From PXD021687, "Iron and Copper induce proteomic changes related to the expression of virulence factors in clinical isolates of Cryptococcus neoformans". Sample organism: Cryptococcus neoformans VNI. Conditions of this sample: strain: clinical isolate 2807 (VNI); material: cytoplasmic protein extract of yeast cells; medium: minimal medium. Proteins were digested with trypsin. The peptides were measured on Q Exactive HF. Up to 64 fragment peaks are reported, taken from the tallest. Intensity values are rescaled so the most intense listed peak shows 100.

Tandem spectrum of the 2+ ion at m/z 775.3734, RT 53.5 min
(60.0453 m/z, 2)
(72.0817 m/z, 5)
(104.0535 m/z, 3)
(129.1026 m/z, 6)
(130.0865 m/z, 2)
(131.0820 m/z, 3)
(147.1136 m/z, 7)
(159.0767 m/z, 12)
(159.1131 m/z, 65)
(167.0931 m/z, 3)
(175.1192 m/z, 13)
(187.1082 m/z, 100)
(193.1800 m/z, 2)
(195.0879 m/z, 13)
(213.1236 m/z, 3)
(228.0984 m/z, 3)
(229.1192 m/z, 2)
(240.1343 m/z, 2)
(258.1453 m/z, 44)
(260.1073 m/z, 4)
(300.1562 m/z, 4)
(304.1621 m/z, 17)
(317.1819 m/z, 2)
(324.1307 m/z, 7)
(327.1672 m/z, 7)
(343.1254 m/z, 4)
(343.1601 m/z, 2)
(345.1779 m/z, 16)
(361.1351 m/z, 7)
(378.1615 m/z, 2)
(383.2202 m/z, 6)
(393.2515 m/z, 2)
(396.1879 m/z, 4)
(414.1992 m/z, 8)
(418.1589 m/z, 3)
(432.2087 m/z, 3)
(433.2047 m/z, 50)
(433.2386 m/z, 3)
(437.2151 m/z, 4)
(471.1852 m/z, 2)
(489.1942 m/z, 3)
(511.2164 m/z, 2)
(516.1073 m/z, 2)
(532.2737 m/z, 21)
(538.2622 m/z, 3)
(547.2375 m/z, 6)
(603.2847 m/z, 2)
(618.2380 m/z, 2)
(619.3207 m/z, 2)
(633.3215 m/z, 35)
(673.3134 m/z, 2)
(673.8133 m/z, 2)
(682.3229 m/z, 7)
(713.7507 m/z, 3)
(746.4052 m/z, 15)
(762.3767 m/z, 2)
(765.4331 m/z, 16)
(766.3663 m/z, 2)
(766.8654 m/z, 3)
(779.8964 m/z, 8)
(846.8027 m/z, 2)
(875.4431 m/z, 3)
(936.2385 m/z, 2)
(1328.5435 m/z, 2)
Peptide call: SVASSDQELTVEER (99%)
Mods: none | Formula: C62H104N18O28 | Monoisotopic mass: 1548.7267 Da | Intensity explained: 77% | Cleavages seen: 12 of 13 | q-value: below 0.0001 | Species: Cryptococcus neoformans | Neutral mass: 1548.732 Da | Order not shown by the fragments: S1-V2
Labelled peaks: 60.0453 [a(1)]; 72.0817 [imm. V]; 131.0820 [int. AS-CO]; 159.0767 [int. AS]; 159.1131 [a(2)]; 175.1192 [y(1)]; 187.1082 [b(2)]; 229.1192 [int. VE]; 240.1343 [b(3)-H2O]; 258.1453 [b(3)]; 304.1621 [y(2)]; 317.1819 [a(4)]; 327.1672 [b(4)-H2O]; 345.1779 [b(4)]; 361.1351 [int. ASSD]; 414.1992 [b(5)-H2O]; 418.1589 [int. SSDQ]; 432.2087 [b(5)]; 433.2047 [y(3)]; 532.2737 [y(4)]; 547.2375 [b(6)]; 603.2847 [y(10)^2+]; 633.3215 [y(5)]; 673.3134 [y(12)-H2O^2+]; 673.8133 [y(12)-NH3^2+]; 682.3229 [y(12)^2+]; 746.4052 [y(6)]; 766.3663 [prec-H2O^2+]; 766.8654 [prec-NH3^2+]; 875.4431 [y(7)]